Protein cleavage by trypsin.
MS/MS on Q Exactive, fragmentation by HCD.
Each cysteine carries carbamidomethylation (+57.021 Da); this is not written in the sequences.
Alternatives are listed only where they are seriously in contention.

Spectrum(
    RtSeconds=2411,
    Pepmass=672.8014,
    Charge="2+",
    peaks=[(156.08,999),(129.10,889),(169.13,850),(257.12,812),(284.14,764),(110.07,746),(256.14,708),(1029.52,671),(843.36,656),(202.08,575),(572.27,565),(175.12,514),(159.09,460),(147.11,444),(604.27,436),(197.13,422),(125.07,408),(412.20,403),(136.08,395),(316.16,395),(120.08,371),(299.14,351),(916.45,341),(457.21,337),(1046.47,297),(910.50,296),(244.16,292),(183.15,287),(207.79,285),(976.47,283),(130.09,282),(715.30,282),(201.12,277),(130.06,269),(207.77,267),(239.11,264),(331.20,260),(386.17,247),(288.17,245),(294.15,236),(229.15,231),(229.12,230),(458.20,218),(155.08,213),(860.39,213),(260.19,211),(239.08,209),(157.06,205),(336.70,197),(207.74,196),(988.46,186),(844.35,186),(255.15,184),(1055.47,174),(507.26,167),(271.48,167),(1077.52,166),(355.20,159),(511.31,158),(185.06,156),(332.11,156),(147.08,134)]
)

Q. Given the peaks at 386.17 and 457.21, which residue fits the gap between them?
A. Here the gap is 71.04, a match for alanine (A) with its residue mass of 71.04.

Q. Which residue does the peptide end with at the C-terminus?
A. Histidine (H).

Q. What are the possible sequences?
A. SNPWQQFAETH
Posterior probability: 99%

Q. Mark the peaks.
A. Imm-H = 110.07, Imm-F = 120.08, y_1 = 156.08, Imm-W = 159.09, b_2-NH3 = 185.06, b_2 = 202.08, y_2-H2O = 239.11, y_2 = 257.12, b_3 = 299.14, y_3 = 386.17, int PWQ = 412.20, y_4 = 457.21, y_9 2+ = 572.27, y_5 = 604.27, y_6-NH3 = 715.30, y_7-NH3 = 843.36, y_7 = 860.39, y_8 = 1046.47

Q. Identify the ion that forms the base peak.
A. The peak at m/z 156.08 is y_1: the last residue (H), charge 1+.

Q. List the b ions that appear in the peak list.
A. b2 and b3.